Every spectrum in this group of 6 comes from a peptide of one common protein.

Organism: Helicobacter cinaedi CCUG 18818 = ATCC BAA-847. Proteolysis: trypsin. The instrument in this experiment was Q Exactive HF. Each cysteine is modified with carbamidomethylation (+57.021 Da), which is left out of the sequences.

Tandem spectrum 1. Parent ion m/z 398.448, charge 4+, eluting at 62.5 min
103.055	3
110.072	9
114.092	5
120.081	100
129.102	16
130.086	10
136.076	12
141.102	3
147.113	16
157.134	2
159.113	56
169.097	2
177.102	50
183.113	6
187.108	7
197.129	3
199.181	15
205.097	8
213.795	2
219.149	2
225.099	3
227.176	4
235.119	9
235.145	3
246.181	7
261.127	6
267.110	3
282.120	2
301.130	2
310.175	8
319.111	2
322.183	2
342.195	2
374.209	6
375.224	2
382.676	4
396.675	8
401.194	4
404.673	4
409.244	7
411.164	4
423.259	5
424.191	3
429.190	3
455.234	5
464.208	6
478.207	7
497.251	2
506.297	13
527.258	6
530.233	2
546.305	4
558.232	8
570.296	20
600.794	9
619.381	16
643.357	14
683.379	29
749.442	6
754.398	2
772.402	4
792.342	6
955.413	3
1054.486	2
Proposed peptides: {"GFSVFGSHEPHYVK": "99%"}
Peak assignments:
120.081 → immonium F
159.113 → int(SV-28)
177.102 → a2
129.102 → y1-18
147.113 → y1
643.357 → y5
136.076 → immonium Y
130.086 → y1-17
600.794 → y10^2+
235.119 → int(PH)
110.072 → immonium H
205.097 → b2
246.181 → y2
409.244 → y3
187.108 → int(SV)
527.258 → y9^2+
455.234 → y7^2+
401.194 → b8-18^2+
772.402 → y6
411.164 → int(GSHE)
546.305 → y4
267.110 → int(HE)
225.099 → int(SH)
429.190 → int(FGSH)
754.398 → y6-18
301.130 → int(HY)
322.183 → y5^2+
169.097 → int(SV-18)
497.251 → int(PHYV)
282.120 → int(GSH)

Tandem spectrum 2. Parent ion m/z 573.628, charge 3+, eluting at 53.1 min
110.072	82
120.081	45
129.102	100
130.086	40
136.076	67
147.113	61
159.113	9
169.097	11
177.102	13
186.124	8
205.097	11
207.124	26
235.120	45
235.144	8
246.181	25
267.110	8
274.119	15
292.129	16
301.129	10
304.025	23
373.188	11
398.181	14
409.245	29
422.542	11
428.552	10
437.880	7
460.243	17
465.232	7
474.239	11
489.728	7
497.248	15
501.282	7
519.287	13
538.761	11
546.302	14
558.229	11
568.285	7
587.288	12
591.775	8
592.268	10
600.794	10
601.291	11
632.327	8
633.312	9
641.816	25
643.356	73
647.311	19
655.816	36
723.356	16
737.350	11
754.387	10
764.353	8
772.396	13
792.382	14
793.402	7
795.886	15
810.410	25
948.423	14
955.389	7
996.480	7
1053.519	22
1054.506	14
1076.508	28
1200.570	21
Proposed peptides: {"KGFSVFGSHEPHYVK": "99%"}
Peak assignments:
129.102 → y1-18
110.072 → immonium H
643.356 → y5
136.076 → immonium Y
147.113 → y1
120.081 → immonium F
235.120 → int(PH)
130.086 → y1-17
655.816 → b12^2+
409.245 → y3
1076.508 → b10
207.124 → int(PH-28)
246.181 → y2
641.816 → y11-17^2+
810.410 → b8
1053.519 → y9
1200.570 → y10
647.311 → b12-17^2+
292.129 → int(GFS)
274.119 → int(GFS-18)
497.248 → int(PHYV)
795.886 → y14^2+
398.181 → int(PHY)
546.302 → y4
177.102 → int(GF-28)
772.396 → y6
519.287 → b5
587.288 → b11^2+
601.291 → y10^2+ isotope
538.761 → b10^2+
169.097 → b2-17
205.097 → int(GF)
474.239 → b9^2+
737.350 → b13^2+
301.129 → int(HY)
600.794 → y10^2+
754.387 → y6-18
186.124 → b2
267.110 → int(HE)
465.232 → b9-18^2+
501.282 → b5-18
996.480 → y8

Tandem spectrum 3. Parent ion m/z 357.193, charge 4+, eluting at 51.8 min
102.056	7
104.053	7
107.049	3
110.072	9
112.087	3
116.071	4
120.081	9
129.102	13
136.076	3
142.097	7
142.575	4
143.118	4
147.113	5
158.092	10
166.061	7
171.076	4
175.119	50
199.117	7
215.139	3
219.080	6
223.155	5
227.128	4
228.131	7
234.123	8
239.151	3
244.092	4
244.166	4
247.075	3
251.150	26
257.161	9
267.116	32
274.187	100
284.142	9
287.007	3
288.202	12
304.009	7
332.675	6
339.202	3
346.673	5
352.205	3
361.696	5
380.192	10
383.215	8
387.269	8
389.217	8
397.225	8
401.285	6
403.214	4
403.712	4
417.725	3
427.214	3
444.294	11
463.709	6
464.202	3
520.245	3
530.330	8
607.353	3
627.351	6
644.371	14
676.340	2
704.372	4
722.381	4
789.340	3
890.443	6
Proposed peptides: {"LHEKVDMEGIVR": "99%"}
Peak assignments:
274.187 → y2
175.119 → y1
251.150 → b2
444.294 → y4
380.192 → b3
158.092 → y1-17
110.072 → immonium H
257.161 → y2-17
387.269 → y3
104.053 → immonium M
102.056 → immonium E
219.080 → int(DM-28)
223.155 → a2
361.696 → b6^2+
704.372 → y6
722.381 → b6
247.075 → int(DM)
607.353 → b5
520.245 → b9^2+
427.214 → b7^2+
112.087 → immonium R-17

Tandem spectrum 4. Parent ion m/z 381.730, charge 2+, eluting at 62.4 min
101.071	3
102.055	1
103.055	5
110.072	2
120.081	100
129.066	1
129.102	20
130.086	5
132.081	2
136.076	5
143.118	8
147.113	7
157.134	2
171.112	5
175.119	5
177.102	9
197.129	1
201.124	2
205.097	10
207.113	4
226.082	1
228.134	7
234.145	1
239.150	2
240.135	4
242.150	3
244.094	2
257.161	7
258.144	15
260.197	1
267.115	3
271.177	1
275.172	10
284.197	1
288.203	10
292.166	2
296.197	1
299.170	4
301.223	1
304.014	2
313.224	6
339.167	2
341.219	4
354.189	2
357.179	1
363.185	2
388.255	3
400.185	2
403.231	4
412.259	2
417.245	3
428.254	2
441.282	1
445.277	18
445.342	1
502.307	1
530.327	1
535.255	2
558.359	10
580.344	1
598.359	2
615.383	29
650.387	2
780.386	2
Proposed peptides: {"FGLGLQK": "99%"}
Peak assignments:
120.081 → immonium F
615.383 → y6
129.102 → y1-18
445.277 → y4
258.144 → y2-17
205.097 → b2
558.359 → y5
275.172 → y2
177.102 → a2
143.118 → int(GL-28)
147.113 → y1
228.134 → int(GLG)
257.161 → y2-18
171.112 → int(GL)
130.086 → y1-17
341.219 → int(GLGL)
299.170 → int(GLQ)
101.071 → immonium Q
242.150 → int(LQ)
388.255 → y3
598.359 → y6-17
412.259 → int(LGLQ)
428.254 → y4-17
284.197 → int(LGL)

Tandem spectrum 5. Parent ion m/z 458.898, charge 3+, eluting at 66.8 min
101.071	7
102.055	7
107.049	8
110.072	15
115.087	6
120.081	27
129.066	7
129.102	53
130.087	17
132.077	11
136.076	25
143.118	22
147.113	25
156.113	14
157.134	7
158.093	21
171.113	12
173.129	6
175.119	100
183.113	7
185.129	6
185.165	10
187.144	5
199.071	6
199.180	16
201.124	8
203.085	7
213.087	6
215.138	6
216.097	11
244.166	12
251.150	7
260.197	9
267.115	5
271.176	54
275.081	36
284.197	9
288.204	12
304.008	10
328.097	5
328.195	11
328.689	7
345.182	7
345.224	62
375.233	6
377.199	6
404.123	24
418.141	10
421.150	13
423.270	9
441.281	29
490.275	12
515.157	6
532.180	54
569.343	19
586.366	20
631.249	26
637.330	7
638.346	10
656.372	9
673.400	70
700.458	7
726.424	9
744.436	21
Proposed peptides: {"NCEQVASQLGIR": "99%"}
Peak assignments:
175.119 → y1
673.400 → y6
345.224 → y3
532.180 → b4
271.176 → y2-17
275.081 → b2
441.281 → y4-17
631.249 → b5
404.123 → b3
143.118 → int(VA-28)
158.093 → y1-17
744.436 → y7
586.366 → y5
569.343 → y5-17
288.204 → y2
171.113 → int(VA)
328.195 → y3-17
216.097 → int(SQ)
418.141 → int(CEQ)
726.424 → y7-18
284.197 → int(LGI)
656.372 → y6-17
101.071 → immonium Q
102.055 → immonium E
328.689 → y6-17^2+
515.157 → b4-17

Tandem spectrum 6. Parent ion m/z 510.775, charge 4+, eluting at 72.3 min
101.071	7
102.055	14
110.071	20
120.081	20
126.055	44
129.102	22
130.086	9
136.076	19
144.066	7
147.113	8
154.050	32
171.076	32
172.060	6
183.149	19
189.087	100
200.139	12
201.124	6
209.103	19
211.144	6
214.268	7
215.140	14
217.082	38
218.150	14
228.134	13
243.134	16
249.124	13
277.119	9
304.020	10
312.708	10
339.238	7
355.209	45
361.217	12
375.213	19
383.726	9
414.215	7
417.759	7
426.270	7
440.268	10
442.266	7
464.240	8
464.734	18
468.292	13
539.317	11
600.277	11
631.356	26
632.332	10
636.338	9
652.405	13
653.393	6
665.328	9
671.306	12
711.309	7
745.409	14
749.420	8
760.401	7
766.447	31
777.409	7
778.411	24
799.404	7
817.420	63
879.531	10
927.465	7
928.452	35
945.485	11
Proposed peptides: {"SEPLKAEINIQGEYIHAK": "99%"}
Peak assignments:
189.087 → a2
817.420 → y7
355.209 → y3
217.082 → b2
928.452 → y8-17
631.356 → y5
129.102 → y1-18
110.071 → immonium H
136.076 → immonium Y
183.149 → int(PL-28)
209.103 → int(HA)
464.734 → y8-17^2+
243.134 → int(EI)
215.140 → int(EI-28)
218.150 → y2
102.055 → immonium E
468.292 → y4
652.405 → int(PLKAEI)
228.134 → int(IN)
200.139 → y2-18
539.317 → int(PLKAE)
945.485 → y8
632.332 → b12-17^2+
130.086 → y1-17
464.240 → y8-18^2+
147.113 → y1
799.404 → y7-18
101.071 → immonium Q
339.238 → int(PLK)
442.266 → int(LKAE)
927.465 → y8-18
414.215 → int(YIH)
760.401 → y6
211.144 → int(PL)
201.124 → y2-17

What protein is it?
tRNA-specific 2-thiouridylase MnmA (mnmA, A0AAI8MPF5).

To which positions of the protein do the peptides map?
NCEQVASQLGIR (48-59), FGLGLQK (99-105), LHEKVDMEGIVR (204-215), KGFSVFGSHEPHYVK (237-251), GFSVFGSHEPHYVK (238-251), SEPLKAEINIQGEYIHAK (297-314).

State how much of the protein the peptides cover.
Residue count: 64 covered of 346 total (18%).